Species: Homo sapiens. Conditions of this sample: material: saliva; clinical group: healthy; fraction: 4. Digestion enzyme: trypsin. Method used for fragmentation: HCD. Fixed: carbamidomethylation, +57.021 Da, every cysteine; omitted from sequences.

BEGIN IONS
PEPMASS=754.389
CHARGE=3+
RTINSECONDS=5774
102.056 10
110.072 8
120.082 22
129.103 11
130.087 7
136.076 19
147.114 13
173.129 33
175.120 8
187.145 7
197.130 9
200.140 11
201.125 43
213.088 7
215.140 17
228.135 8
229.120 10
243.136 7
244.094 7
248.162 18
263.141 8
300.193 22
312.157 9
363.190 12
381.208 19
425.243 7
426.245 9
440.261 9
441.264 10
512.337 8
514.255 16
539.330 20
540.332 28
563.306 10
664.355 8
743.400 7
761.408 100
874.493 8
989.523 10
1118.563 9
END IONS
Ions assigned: 102.056 = imm(E), 129.103 = y1-H2O, 130.087 = y1-NH3, 147.114 = y1, 173.129 = a2, 201.125 = b2, 215.140 = internal LE-CO, 229.120 = internal DI, 243.136 = internal LE, 244.094 = internal EN, 248.162 = y2, 300.193 = b3, 363.190 = y3, 381.208 = y7++, 514.255 = internal PTTVD, 563.306 = y5, 664.355 = y6, 743.400 = y7-H2O, 761.408 = y7, 874.493 = y8, 989.523 = y9, 1118.563 = y10
Leading candidate: SLVLENVTDTAQ[Deamidated]DIPTTVDTK, probable; alternatively SLVLEN[Deamidated]VTDTAQDIPTTVDTK, unlikely
The fragments leave the site open.
Modifications: deamidation on Q12; Monoisotopic mass: 2260.1322 Da; Share of listed intensity explained: 66%; Source protein: Beta/gamma crystallin domain-containing protein 1 (CRYBG1, Q9Y4K1); Location: 825-845; Species: Homo sapiens; Neutral mass: 2260.145 Da; Residues whose order the peaks leave open: S1-L2, L4-A11, T17-V18